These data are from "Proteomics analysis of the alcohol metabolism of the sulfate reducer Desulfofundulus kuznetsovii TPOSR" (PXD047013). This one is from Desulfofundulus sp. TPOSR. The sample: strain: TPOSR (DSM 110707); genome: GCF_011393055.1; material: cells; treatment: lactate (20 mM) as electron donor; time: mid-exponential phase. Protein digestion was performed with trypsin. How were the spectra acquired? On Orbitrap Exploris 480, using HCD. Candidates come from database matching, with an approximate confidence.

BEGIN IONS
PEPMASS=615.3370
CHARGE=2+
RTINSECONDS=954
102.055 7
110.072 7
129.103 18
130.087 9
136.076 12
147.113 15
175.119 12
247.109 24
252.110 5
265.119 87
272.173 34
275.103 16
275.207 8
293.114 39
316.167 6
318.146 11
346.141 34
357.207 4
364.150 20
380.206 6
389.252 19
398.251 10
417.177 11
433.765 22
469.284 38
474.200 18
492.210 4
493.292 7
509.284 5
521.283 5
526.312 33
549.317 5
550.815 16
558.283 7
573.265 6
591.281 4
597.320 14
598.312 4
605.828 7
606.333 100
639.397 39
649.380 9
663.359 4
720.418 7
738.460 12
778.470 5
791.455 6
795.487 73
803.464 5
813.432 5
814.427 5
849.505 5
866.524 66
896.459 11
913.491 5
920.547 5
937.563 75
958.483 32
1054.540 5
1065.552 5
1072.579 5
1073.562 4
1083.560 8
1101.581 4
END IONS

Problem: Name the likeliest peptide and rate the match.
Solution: EYAAGVLHNKK
Confidence: 99%

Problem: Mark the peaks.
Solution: 147.113 y1, 275.207 y2, 389.252 y3, 526.312 y4, 639.397 y5, 738.460 y6, 795.487 y7, 398.251 y7^2+, 866.524 y8, 433.765 y8^2+, 937.563 y9, 469.284 y9^2+, 550.815 y10^2+, 293.114 b2, 364.150 b3, 492.210 b5, 591.281 b6, 1083.560 b10, 129.103 y1-18, 130.087 y1-17, 509.284 y4-17, 849.505 y8-17, 275.103 b2-18, 346.141 b3-18, 417.177 b4-18, 474.200 b5-18, 573.265 b6-18, 1065.552 b10-18, 102.055 a1, 265.119 a2, 606.333 prec-18^2+, 252.110 internal HN, 380.206 internal HNK, 493.292 internal LHNK, 110.072 immonium H, 136.076 immonium Y